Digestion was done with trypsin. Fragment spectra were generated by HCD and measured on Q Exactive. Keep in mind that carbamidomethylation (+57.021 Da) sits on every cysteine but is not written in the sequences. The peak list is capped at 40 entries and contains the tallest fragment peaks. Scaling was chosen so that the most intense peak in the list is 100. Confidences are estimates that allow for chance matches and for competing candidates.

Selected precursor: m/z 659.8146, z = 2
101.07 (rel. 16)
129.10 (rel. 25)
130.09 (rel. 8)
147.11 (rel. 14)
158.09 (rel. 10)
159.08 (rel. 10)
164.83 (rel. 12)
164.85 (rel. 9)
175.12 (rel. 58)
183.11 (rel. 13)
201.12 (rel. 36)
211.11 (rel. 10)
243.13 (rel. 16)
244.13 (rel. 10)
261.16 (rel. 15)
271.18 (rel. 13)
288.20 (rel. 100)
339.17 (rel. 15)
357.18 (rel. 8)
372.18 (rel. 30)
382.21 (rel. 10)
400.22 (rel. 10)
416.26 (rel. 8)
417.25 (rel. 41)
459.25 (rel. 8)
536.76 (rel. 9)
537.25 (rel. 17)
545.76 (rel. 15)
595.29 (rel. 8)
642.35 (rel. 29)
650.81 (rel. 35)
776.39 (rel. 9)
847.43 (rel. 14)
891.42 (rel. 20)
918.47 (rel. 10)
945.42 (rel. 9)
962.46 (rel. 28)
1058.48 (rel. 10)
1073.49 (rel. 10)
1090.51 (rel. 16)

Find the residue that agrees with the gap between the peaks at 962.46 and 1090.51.
They sit 128.05 apart, and that matches glutamine (Q) (residue mass 128.06).

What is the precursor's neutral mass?
Applying (m/z − 1.00728) × 2 yields 1317.615 Da.

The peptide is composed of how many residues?
Peptide length = 11 residues.

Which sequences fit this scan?
1. EVQATDREENK [very high, 99%]

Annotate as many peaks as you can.
imm(Q)	101.07
y1-H2O	129.10
y1-NH3	130.09
y1	147.11
a2	201.12
b2-H2O	211.11
y2-NH3	244.13
y2	261.16
b3-H2O	339.17
b3	357.18
VQAT internal	400.22
y9-H2O^2	536.76
y9-NH3^2	537.25
y9^2	545.76
y10^2	595.29
p-H2O^2	650.81
y7	891.42
y8	962.46
b9	1058.48
y9-NH3	1073.49
y9	1090.51

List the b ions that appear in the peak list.
b3 and b9.

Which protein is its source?
DNA topoisomerase 1 (TOP1, P11387, Homo sapiens), residues 702 to 712 (shared; other genes: 11).

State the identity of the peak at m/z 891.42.
mz=891.42; ion=y7; description=the last 7 residues (TDREENK), charge 1+

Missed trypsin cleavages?
1 missed: after R7.